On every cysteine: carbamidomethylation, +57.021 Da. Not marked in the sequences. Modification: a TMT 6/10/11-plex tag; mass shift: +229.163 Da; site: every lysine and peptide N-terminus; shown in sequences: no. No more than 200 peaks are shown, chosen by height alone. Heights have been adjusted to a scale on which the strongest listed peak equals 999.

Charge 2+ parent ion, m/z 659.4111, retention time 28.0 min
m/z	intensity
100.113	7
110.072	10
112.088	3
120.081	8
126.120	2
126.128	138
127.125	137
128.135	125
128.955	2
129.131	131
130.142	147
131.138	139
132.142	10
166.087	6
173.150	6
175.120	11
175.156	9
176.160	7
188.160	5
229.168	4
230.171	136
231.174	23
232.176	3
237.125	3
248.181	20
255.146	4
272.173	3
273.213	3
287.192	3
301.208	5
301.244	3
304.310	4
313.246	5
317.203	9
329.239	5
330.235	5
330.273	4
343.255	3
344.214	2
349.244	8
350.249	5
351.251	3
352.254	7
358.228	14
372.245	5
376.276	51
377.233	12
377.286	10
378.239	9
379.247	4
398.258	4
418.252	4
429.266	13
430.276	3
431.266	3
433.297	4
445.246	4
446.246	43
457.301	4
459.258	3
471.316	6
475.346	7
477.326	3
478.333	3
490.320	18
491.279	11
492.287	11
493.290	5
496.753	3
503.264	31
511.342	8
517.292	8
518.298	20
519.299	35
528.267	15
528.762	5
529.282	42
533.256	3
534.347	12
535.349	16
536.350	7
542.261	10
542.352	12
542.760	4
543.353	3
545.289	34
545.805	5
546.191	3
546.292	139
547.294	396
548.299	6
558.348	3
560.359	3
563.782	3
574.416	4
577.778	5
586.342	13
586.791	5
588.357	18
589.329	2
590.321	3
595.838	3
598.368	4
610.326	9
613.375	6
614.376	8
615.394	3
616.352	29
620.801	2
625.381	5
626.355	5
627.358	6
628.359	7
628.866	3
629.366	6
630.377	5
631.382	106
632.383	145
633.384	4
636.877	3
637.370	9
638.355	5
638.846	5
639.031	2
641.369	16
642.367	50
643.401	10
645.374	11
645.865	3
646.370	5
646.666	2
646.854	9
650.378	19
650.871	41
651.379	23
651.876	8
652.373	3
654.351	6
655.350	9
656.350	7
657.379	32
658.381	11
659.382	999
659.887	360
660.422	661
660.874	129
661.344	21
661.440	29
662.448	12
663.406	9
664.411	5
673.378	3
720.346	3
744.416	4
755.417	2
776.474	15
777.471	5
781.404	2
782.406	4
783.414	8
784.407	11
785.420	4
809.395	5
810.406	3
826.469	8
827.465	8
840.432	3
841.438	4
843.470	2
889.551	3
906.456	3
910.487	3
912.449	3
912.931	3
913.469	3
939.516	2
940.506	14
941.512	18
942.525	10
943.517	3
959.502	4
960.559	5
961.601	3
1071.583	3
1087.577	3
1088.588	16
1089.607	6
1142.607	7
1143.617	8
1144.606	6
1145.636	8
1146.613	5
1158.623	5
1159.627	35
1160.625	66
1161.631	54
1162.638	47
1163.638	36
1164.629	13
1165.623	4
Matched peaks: y1 (376.276), y2 (475.346), y3 (574.416), y4 (661.440), y5 (776.474), y6 (889.551), b1 (358.228), b2 (429.266), b3 (542.352), b4 (657.379), b5 (744.416), a1 (330.235), whole tag (230.171), tag reporter (126.120), tag reporter (126.128), tag reporter (127.125), tag reporter (128.135), tag reporter (129.131), tag reporter (130.142), tag reporter (131.138), tag reporter 13C (132.142), whole tag 13C (231.174), whole tag 13C2 (232.176), b3 13C (543.353), b4 13C (658.381), y4 13C (662.448), y5 13C (777.471)
Rank 1: QALN[Deamidated]SVVK 60%
Observed mass: 1316.808 Da

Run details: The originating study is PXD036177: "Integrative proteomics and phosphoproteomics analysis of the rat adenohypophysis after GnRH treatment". Source organism: Rattus norvegicus. Conditions of this sample: material: adenohypophysis; multiplexed conditions: negative control and GnRH (gonadorelin) treated. Proteins were cut into peptides with trypsin. How were the spectra acquired? On Q Exactive HF, using HCD.